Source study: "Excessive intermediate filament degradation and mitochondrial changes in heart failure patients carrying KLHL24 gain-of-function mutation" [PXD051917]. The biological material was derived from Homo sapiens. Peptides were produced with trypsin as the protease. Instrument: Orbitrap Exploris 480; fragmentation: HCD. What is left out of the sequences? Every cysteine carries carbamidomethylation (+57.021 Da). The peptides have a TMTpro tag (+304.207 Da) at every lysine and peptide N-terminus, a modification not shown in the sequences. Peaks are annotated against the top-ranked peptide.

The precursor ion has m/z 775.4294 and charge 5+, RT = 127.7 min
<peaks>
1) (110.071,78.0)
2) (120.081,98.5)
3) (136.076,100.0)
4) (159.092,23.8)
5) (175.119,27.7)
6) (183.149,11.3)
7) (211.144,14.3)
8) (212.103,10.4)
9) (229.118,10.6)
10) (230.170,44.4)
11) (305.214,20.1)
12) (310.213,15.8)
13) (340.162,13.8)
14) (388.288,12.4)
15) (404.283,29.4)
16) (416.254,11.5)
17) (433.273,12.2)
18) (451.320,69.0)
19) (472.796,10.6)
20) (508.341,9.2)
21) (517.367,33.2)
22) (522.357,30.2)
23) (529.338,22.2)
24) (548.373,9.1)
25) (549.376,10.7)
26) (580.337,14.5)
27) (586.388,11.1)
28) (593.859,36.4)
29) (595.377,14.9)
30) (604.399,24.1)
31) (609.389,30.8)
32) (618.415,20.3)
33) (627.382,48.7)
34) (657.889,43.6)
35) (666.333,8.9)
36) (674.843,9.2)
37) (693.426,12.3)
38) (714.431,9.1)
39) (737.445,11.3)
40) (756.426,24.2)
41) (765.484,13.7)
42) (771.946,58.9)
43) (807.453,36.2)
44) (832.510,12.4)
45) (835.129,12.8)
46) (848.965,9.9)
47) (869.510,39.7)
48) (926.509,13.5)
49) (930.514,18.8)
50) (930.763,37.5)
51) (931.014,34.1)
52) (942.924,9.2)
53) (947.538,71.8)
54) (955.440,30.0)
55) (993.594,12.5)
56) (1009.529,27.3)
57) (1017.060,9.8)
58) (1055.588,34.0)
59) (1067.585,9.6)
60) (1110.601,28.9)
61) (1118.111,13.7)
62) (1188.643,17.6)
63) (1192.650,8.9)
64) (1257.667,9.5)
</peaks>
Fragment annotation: 451.320 y1, 508.341 y2, 595.377 y3, 807.453 y5, 835.129 y14+++, 404.283 b1, 517.367 b2, 604.399 b3, 832.510 b5, 947.538 b6, 1110.601 b7, 1257.667 b8, 1192.650 y13-H2O++, 586.388 b3-H2O, 120.081 imm. F, 136.076 imm. Y, 305.214 tag ion
Proposed peptide: VLSLDDYFITEVEKEEKDPDSGK (confident)
Modified residues: only the fixed ones; Calculated mass: 3872.1089 Da; Share of listed intensity explained: 36%; Bond coverage: 12 of 22; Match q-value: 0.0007; Protein: YLP motif-containing protein 1 (YLPM1, P49750); Taxon: Homo sapiens; Residues the ladder does not order: L4-D5, T10-D18, P19-D20
Probably mixed in: VLTFLDSHCECNEHWLEPLLER, 4+, precursor 776.13. Ions: 175.119 y1, 618.415 b3, 627.382 y5, 756.426 y6, 765.484 b4, 869.510 y7, 993.594 b6, 1055.588 y8